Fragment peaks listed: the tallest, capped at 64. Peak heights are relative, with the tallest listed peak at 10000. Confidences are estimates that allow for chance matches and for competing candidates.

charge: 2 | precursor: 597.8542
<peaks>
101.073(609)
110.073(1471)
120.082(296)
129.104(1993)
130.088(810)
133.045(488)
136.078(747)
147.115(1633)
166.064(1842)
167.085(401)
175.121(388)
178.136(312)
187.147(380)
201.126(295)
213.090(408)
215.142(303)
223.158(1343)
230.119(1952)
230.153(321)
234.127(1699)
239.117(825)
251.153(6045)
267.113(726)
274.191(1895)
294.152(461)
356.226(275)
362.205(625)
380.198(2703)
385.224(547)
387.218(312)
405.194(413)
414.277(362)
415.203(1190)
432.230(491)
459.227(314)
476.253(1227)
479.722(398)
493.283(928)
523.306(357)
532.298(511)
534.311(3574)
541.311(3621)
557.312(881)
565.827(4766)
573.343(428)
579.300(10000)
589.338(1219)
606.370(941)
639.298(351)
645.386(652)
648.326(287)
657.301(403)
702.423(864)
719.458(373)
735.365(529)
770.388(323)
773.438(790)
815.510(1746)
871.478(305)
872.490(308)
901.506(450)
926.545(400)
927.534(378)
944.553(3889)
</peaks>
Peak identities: 101.07 (imm(Q)) | 110.07 (imm(H)) | 129.10 (y1-H2O) | 130.09 (y1-NH3) | 147.12 (y1) | 223.16 (a2) | 239.12 (int(HE-CO)) | 251.15 (b2) | 267.11 (int(HE)) | 356.23 (int(ELL)) | 362.21 (y3) | 380.20 (b3) | 459.23 (y4-NH3) | 476.25 (y4) | 493.28 (b4) | 541.31 (y9^2+) | 589.34 (y5) | 606.37 (b5) | 702.42 (y6) | 719.46 (b6) | 815.51 (y7) | 926.55 (y8-H2O) | 927.53 (y8-NH3) | 944.55 (y8)
Candidate sequences: {"LHELLINSQK": "99%"}
Monoisotopic mass: 1193.6768 Da
Mass error: +14.2 ppm
Bond coverage: 8 of 9
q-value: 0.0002
Species: Carnobacterium maltaromaticum
Neutral mass: 1193.694 Da
Stretches of unproven order: S8-Q9

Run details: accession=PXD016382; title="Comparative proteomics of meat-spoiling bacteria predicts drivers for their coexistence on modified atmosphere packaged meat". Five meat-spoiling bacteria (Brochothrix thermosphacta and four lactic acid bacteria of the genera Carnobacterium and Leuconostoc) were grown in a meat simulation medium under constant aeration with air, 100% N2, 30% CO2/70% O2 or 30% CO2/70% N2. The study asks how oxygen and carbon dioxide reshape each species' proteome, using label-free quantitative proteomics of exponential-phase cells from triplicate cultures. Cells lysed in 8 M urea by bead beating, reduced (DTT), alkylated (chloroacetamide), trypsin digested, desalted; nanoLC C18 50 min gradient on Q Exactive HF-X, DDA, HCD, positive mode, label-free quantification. Conditions of this sample: material: bacterial cells; medium: meat simulation medium; time: exponential growth phase. The digestion used trypsin. Which instrument and fragmentation? Q Exactive HF-X and HCD.